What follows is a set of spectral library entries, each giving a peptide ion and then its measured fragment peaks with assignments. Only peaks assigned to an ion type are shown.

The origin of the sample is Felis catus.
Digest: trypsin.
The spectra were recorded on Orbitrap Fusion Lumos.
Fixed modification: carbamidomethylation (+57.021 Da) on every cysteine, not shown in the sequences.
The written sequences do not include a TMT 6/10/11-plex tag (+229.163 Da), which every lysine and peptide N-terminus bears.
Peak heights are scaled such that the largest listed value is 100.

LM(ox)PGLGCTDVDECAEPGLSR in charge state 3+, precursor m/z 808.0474
175.119 Th, 26 y1
230.169 Th, 47 cleaved tag
343.253 Th, 15 b1
490.289 Th, 39 b2
512.282 Th, 14 y5-NH3
529.309 Th, 100 y5
644.367 Th, 13 b4
729.389 Th, 29 y7
757.447 Th, 54 b5
814.467 Th, 19 b6
889.416 Th, 33 y8
1018.460 Th, 22 y9
1075.550 Th, 13 b8
1133.482 Th, 46 y10
Estimated confidence: 99%